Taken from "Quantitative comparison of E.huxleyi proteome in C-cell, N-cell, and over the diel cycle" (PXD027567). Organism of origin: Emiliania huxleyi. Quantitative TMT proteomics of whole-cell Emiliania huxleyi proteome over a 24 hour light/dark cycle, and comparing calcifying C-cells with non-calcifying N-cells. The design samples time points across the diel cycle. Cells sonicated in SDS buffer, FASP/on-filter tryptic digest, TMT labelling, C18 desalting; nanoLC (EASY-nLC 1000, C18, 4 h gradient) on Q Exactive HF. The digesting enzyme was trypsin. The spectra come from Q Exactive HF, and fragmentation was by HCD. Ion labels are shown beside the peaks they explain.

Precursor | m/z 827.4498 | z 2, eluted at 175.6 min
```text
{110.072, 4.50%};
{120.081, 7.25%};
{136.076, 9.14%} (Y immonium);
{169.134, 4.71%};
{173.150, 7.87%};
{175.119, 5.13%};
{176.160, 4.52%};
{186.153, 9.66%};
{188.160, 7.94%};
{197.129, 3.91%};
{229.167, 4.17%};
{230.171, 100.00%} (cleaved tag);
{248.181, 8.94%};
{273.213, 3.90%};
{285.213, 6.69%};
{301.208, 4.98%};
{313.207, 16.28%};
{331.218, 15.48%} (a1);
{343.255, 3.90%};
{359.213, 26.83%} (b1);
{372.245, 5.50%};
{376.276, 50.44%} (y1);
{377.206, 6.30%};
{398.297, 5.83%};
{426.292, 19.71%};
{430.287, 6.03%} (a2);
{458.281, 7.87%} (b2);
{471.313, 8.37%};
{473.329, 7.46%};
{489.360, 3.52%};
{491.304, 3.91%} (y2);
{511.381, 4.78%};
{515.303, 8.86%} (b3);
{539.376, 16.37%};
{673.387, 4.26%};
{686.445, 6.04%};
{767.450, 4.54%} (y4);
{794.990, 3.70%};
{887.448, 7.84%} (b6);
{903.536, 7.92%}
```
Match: [TMT6plex]-EVGWADYLDK[TMT6plex]
How sure: almost certain, 99%
Alternatives: n/a
Error: +2.1 ppm
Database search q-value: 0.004
Neutral mass: 1652.885 Da
Peptide ends: one end was not made by the enzyme
Order not shown by the fragments: W4-D6, Y7-L8